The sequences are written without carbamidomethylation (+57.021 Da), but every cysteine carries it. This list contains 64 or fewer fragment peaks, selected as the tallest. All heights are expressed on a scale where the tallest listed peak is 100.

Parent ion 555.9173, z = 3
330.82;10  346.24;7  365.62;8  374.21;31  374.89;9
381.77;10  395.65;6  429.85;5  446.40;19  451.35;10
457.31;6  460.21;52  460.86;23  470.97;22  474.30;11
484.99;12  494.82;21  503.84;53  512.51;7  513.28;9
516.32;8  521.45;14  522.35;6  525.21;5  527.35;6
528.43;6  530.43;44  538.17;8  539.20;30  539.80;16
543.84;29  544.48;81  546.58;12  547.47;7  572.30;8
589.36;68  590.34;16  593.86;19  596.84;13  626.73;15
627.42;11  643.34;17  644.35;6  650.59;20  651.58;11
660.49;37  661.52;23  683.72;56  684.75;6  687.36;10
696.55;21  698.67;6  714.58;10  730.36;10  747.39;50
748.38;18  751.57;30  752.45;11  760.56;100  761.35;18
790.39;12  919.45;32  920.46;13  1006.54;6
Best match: GYAHVDFESADQAQK - 0.99
Modifications: none | Elemental formula: C72H104N20O26 | Bonds covered: 10 of 14 | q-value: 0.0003 | Species: Chlamydomonas reinhardtii | Neutral mass: 1664.730 Da
Interpreted peaks: {"330.82": "y6²⁺", "346.24": "y3", "374.21": "y7²⁺", "395.65": "b7²⁺", "429.85": "y8-H2O²⁺", "451.35": "b8-H2O²⁺", "457.31": "y4-NH3", "460.21": "b8²⁺", "474.30": "y4", "494.82": "b9-H2O²⁺", "503.84": "b9²⁺", "512.51": "y9²⁺", "528.43": "b5", "530.43": "b10-H2O²⁺", "539.20": "b10²⁺", "572.30": "y5-NH3", "589.36": "y5", "590.34": "y5 M+1", "596.84": "b11²⁺", "643.34": "b6", "644.35": "b6 M+1", "660.49": "y6", "696.55": "b13²⁺", "730.36": "y7-NH3", "747.39": "y7", "748.38": "y7 M+1", "751.57": "b14-H2O²⁺", "760.56": "b14²⁺", "790.39": "b7", "919.45": "b8", "920.46": "b8 M+1"}

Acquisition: The sample analysed here came from Chlamydomonas reinhardtii. Sample details: run type: fraction series; strain: UTEX 2337 (cell wall-less); material: whole cells; extract: nuclear extract (CelLytic PN kit); method: size exclusion fractionation (BioSep-SEC-s4000), Orbitrap Fusion; fraction: 34. Protease: trypsin. MS2 resolution: low (0.5 m/z tolerance).